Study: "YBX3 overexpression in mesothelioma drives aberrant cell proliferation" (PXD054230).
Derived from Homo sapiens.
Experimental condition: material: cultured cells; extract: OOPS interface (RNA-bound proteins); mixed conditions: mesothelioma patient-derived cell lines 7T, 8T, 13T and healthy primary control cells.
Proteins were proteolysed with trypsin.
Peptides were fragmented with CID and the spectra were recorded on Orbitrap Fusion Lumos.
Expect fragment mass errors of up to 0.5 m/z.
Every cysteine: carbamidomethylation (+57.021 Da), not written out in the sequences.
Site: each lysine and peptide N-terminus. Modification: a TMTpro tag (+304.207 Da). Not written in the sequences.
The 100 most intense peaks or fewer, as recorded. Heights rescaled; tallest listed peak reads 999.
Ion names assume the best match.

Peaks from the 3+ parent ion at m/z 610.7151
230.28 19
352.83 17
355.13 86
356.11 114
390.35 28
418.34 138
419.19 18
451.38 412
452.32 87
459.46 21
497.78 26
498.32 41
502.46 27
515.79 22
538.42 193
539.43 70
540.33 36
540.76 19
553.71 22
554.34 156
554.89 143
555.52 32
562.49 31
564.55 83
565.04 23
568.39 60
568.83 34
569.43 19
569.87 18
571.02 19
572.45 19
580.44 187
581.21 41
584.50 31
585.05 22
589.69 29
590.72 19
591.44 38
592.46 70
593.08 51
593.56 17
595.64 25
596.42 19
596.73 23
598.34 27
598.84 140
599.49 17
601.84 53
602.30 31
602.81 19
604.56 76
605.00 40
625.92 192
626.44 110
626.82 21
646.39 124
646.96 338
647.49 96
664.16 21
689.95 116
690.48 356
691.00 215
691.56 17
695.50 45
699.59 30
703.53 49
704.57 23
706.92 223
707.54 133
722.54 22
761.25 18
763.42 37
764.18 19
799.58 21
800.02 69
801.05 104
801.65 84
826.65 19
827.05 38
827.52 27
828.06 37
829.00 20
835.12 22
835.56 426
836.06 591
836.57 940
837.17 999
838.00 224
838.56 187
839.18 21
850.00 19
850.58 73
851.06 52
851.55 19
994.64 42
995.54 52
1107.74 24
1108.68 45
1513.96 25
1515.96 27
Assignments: a1 at 390.35 | b1 at 418.34 | b1 iso1 at 419.19 | y1 at 451.38 | y1 iso1 at 452.32 | y2-18 at 562.49 | y4^2 at 564.55 | b4^2 at 568.39 | y2 at 580.44 | b2 at 604.56 | b5^2 at 625.92 | b6^2 at 690.48 | y3 at 695.50 | b3 at 703.53 | b3 iso1 at 704.57 | y6^2 at 706.92
Candidates, best first:
* LWVKDEK: 98%
Calculated mass: 1829.1233 Da | Share of listed intensity explained: 21% | Bond coverage: 6 of 6 | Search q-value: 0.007 | Precursor neutral mass: 1829.123 Da